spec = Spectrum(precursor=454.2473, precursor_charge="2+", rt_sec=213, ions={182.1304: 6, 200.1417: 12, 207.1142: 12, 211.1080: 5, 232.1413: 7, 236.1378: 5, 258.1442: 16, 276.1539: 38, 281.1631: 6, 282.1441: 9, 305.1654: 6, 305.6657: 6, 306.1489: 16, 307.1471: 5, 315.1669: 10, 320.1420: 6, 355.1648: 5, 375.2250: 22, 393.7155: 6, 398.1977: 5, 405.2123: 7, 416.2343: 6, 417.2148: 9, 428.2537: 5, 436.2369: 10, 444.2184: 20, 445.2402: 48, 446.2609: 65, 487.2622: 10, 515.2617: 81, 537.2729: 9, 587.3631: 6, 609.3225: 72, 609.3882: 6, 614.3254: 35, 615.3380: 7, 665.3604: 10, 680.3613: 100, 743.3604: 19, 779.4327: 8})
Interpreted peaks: y2 +EK (276.1539); y3 +V (375.2250); y4 +A (446.2609); y5 +Y (609.3225); y5(2+) (305.1654); y6 +A (680.3613); y7 +V (779.4327); y2-H2O (258.1442); y4-H2O (428.2537); b2-NH3 (211.1080); b3-H2O (281.1631); b3-NH3 (282.1441); b4-H2O (444.2184); b5-H2O (515.2617); b6-H2O (614.3254); b7-H2O (743.3604); a2 (200.1417); p-H2O(2+) (445.2402); int(VAYA) (405.2123)
Peptide: QVAYAVEK (firm, 99%)
Formula: C41H66N10O13; Theoretical neutral mass: 906.4811 Da; Mass error: -1.1 ppm; Cleavages seen: 6 of 7; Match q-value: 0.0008; Protein: Ig domain protein (Cthe_2348, A3DHX1); Protein positions: 108-115; Protein's organism: Acetivibrio thermocellus; Measured neutral mass: 906.480 Da; Residues the ladder does not order: E7-K8

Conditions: Sample source (organism): Acetivibrio thermocellus DSM 2360. The sample: strain: DSM 2360; material: secretome; medium: MTC medium with cellobiose. Enzyme: trypsin. Data were collected on timsTOF HT.